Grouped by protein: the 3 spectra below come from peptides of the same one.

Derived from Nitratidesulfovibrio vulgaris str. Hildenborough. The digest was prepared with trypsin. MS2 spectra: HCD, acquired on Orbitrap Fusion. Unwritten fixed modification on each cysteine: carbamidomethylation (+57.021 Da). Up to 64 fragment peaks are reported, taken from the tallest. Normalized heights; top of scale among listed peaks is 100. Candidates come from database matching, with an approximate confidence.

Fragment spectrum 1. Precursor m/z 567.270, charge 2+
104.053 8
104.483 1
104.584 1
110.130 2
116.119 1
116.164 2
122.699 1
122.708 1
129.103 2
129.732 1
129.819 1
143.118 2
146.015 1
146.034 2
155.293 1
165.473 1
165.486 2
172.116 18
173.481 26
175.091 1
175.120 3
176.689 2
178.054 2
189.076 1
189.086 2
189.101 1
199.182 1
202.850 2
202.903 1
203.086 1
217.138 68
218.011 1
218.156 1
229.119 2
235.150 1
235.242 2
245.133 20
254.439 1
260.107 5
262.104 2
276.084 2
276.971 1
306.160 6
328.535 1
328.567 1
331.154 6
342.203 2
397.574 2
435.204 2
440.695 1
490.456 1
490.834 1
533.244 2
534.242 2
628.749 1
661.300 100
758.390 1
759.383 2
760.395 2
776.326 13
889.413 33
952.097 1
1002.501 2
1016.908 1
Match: MILDPEEMR
Match confidence: 99%
Annotated peaks:
m/z 175.120: y(1)
m/z 306.160: y(2)
m/z 435.204: y(3)
m/z 661.300: y(5)
m/z 331.154: y(5)++
m/z 776.326: y(6)
m/z 889.413: y(7)
m/z 1002.501: y(8)
m/z 245.133: b(2)
m/z 217.138: a(2)
m/z 229.119: internal LD
m/z 342.203: internal ILD
m/z 104.053: M immonium

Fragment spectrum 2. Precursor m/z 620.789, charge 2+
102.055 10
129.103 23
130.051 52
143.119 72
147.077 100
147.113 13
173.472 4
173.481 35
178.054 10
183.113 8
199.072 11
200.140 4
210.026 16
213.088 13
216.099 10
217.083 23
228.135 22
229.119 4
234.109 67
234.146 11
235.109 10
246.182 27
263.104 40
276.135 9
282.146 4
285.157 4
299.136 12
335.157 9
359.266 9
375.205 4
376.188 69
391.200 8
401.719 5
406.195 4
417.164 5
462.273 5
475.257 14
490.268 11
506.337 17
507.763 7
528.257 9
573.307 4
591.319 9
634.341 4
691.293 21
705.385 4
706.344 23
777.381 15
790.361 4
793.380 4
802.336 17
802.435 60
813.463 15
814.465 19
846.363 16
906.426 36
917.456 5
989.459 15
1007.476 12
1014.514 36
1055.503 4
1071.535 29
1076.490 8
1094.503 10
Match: KFDVTDAETSQ
Match confidence: 99%
Annotated peaks:
m/z 147.077: y(1)
m/z 234.109: y(2)
m/z 335.157: y(3)
m/z 391.200: b(3)
m/z 490.268: b(4)
m/z 591.319: b(5)
m/z 706.344: b(6)
m/z 777.381: b(7)
m/z 906.426: b(8)
m/z 1007.476: b(9)
m/z 1094.503: b(10)
m/z 130.051: y(1)-NH3
m/z 216.099: y(2)-H2O
m/z 217.083: y(2)-NH3
m/z 573.307: b(5)-H2O
m/z 989.459: b(9)-H2O
m/z 1076.490: b(10)-H2O
m/z 462.273: a(4)
m/z 417.164: internal TDAE
m/z 102.055: E immonium

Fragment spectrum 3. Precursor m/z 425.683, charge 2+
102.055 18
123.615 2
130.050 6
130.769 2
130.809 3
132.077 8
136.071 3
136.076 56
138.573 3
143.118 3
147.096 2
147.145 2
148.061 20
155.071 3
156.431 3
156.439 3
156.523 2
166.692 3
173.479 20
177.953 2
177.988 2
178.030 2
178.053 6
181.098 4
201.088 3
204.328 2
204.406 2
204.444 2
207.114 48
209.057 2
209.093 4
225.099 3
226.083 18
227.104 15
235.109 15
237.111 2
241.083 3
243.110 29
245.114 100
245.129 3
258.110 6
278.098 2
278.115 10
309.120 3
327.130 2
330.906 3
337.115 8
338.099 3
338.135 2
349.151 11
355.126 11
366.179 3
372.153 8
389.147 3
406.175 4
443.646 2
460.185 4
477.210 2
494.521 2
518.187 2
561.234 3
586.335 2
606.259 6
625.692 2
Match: AYNQEPE
Match confidence: 95%
Annotated peaks:
m/z 148.061: y(1)
m/z 245.114: y(2)
m/z 235.109: b(2)
m/z 349.151: b(3)
m/z 477.210: b(4)
m/z 606.259: b(5)
m/z 130.050: y(1)-H2O
m/z 227.104: y(2)-H2O
m/z 460.185: b(4)-NH3
m/z 207.114: a(2)
m/z 243.110: internal NQ
m/z 258.110: internal QE
m/z 278.115: internal YN
m/z 372.153: internal NQE
m/z 406.175: internal YNQ
m/z 102.055: E immonium
m/z 136.076: Y immonium

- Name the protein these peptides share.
  Adenylylsulphate reductase, beta subunit (aprB, Q72DT3).

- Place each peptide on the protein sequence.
  MILDPEEMR (30-38), AYNQEPE (39-45), KFDVTDAETSQ (145-155).

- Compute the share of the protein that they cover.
  The protein has 167 residues and they cover 27 of them (16%).